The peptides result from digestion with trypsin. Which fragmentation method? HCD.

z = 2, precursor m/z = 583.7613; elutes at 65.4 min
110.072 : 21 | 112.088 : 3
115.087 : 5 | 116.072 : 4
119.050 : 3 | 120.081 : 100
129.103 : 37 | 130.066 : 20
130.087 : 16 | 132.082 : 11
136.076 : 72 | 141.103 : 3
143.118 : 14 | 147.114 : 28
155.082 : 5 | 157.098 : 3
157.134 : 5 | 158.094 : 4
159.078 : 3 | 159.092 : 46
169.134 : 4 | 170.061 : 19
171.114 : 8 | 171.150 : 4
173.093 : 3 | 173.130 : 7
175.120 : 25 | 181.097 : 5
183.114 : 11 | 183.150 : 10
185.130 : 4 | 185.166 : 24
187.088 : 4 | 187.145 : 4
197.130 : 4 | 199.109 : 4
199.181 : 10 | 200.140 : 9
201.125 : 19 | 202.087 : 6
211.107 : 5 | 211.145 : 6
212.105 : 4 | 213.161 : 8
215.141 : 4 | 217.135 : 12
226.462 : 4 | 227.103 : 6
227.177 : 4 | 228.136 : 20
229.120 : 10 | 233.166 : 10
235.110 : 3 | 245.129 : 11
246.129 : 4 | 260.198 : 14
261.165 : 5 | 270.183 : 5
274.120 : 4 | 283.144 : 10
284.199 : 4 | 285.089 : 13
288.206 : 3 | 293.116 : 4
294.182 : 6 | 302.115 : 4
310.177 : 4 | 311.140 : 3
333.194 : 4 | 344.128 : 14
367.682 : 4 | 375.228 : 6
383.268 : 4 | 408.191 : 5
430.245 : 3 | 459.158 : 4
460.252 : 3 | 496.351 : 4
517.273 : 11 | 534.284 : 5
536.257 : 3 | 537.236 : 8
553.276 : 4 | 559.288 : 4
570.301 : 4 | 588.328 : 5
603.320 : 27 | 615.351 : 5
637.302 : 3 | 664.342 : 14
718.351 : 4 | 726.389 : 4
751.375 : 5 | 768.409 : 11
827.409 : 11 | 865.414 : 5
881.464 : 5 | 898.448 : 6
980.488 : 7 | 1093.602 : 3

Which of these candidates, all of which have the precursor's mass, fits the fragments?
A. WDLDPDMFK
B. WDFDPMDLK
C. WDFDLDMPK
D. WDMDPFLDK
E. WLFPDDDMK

(B)

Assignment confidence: 99%
Fragment matches: F immonium at 120.081; y1-H2O at 129.103; y1-NH3 at 130.087; y1 at 147.114; W immonium at 159.092; y2 at 260.198; a2 at 274.120; b2 at 302.115; DPM internal at 344.128; y3 at 375.228; DPMD internal at 459.158; y5 at 603.320; y6 at 718.351; y7 at 865.414